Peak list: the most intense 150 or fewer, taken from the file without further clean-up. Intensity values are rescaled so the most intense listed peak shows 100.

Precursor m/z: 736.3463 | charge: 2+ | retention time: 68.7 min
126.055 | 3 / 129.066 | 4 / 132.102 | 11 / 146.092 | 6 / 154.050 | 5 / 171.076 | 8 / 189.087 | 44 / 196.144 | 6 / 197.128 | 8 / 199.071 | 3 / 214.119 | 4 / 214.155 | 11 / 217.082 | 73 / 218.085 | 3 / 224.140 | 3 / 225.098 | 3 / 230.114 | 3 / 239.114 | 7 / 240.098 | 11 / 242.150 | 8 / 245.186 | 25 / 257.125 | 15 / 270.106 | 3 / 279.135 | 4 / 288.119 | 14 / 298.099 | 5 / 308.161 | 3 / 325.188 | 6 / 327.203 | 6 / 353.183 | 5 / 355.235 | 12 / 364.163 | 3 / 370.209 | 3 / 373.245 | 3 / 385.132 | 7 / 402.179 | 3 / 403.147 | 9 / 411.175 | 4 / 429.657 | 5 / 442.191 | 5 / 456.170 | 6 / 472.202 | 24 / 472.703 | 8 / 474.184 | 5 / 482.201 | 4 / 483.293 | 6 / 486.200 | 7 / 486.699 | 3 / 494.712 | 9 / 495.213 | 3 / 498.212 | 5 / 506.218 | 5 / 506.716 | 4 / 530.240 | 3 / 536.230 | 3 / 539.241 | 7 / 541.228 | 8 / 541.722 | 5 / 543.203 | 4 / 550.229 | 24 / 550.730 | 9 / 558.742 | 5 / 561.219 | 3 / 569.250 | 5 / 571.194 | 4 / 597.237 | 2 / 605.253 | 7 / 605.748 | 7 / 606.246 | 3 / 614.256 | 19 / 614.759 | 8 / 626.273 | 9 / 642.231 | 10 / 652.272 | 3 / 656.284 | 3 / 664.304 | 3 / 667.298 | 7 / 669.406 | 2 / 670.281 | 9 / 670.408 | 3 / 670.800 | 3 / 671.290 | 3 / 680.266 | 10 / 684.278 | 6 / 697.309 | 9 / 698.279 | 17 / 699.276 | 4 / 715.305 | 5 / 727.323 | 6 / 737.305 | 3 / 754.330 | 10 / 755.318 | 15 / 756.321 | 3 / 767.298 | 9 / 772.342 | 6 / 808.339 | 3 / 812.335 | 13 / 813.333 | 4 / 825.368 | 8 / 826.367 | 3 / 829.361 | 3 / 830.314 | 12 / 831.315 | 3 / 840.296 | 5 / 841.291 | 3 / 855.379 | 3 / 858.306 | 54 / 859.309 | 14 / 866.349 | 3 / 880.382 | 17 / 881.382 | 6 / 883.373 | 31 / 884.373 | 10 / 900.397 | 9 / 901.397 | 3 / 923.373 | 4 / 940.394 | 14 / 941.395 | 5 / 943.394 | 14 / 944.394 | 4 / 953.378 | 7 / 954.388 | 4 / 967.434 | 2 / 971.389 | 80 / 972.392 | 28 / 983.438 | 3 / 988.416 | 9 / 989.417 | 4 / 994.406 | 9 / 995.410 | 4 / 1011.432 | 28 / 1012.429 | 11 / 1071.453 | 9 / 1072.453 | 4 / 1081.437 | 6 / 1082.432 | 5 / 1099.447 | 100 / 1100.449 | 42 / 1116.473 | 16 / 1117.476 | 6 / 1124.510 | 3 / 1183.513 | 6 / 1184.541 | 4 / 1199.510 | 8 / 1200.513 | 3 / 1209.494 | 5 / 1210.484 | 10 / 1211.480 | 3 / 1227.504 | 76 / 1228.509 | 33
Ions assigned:
  132.102 y1
  189.087 a2
  199.071 b2-H2O
  214.155 IQ-CO internal
  217.082 b2
  218.085 b2 iso1
  225.098 SH internal
  242.150 IQ internal
  245.186 y2
  257.125 QQ internal
  270.106 b3-H2O
  288.119 b3
  298.099 HC[Carbamidomethyl] internal
  355.235 y3-H2O
  370.209 IQQ internal
  373.245 y3
  385.132 b4-H2O
  402.179 C[Carbamidomethyl]IQ internal
  403.147 b4
  429.657 b8++
  456.170 b5-H2O
  474.184 b5
  483.293 y4-H2O
  486.200 b9++
  486.699 b9++ iso1
  498.212 SHC[Carbamidomethyl]I internal
  530.240 C[Carbamidomethyl]IQQ internal
  539.241 HC[Carbamidomethyl]IQ internal
  541.228 b10-H2O++
  543.203 b6-H2O
  550.229 b10++
  550.730 b10++ iso1
  561.219 b6
  605.253 b11-H2O++
  605.748 b11-NH3++
  606.246 b11-NH3++ iso1
  614.256 b11++
  614.759 b11++ iso1
  670.281 a7
  670.800 b12++
  671.290 a7 iso1
  680.266 b7-H2O
  698.279 b7
  699.276 b7 iso1
  830.314 a8
  831.315 a8 iso1
  840.296 b8-H2O
  858.306 b8
  859.309 b8 iso1
  943.394 a9
  944.394 a9 iso1
  953.378 b9-H2O
  954.388 b9-H2O iso1
  971.389 b9
  972.392 b9 iso1
  1071.453 a10
  1072.453 a10 iso1
  1081.437 b10-H2O
  1082.432 b10-H2O iso1
  1099.447 b10
  1100.449 b10 iso1
  1199.510 a11
  1200.513 a11 iso1
  1209.494 b11-H2O
  1210.484 b11-NH3
  1211.480 b11-NH3 iso1
  1227.504 b11
  1228.509 b11 iso1
Possible peptides:
1. SEADASHC[Carbamidomethyl]IQQIL | 0.99
Modifications: carbamidomethylation on C8
Formula: C60H98N18O23S
Explained intensity: 64%
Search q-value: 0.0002

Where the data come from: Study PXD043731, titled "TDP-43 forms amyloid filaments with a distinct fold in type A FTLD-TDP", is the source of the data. The biological source of the sample is Homo sapiens. Digested with chymotrypsin. Acquisition details: instrument Orbitrap Eclipse, fragmentation HCD.